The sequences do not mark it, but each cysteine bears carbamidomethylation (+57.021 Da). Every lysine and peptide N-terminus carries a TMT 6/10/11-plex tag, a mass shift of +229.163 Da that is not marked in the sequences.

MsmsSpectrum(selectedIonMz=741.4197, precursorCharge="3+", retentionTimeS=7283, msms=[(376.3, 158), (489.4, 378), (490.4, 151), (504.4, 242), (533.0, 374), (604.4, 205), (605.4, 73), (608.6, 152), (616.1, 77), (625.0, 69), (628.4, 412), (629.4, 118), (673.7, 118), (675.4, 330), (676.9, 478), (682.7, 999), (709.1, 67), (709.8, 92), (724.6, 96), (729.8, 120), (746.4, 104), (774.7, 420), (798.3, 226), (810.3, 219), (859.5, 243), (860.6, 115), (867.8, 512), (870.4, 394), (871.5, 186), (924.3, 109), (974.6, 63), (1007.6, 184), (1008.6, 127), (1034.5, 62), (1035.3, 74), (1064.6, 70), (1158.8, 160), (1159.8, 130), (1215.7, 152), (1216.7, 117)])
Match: ALVDLEHGPSDLAADLK
Certainty: 99%
Modifications: only the fixed ones
Calculated monoisotopic mass: 2221.2360 Da
Precursor mass error: +0.6 ppm
Source protein: 40S ribosomal protein S7 (PAPYR_4824, A0ABQ8UJ93)
Location: 26-42
Organism: Paratrimastix pyriformis
Precursor neutral mass: 2221.237 Da
Interpreted peaks:
| m/z | ion |
|---|---|
| 376.3 | y1 |
| 489.4 | y2 |
| 604.4 | y3 |
| 675.4 | y4 |
| 746.4 | y5 |
| 859.5 | y6 |
| 974.6 | y7 |
| 1158.8 | y9 |
| 1215.7 | y10 |
| 608.6 | y10++ |
| 676.9 | y11++ |
| 798.3 | y13++ |
| 628.4 | b4 |
| 870.4 | b6 |
| 1007.6 | b7 |
| 504.4 | b7++ |
| 1064.6 | b8 |
| 533.0 | b8++ |
| 625.0 | b10++ |
| 682.7 | b11++ |
| 774.7 | b13++ |
| 810.3 | b14++ |
| 867.8 | b15++ |
| 924.3 | b16++ |
| 729.8 | b12-H2O++ |
| 490.4 | y2 13C |
| 605.4 | y3 13C |
| 629.4 | b4 13C |
| 860.6 | y6 13C |
| 871.5 | b6 13C |
| 1008.6 | b7 13C |
| 1159.8 | y9 13C |
| 1216.7 | y10 13C |

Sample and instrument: Source species: Paratrimastix pyriformis. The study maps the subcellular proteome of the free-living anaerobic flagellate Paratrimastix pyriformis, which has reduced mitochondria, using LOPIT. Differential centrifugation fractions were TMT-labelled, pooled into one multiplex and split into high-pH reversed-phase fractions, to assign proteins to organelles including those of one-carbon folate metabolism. Recorded for this sample: material: cells; tmt channels: differential centrifugation subcellular fractions (LOPIT). Cleavage enzyme: trypsin. Instrument: Orbitrap Fusion (fragmentation by CID). Fragment m/z values are accurate only to about 0.5.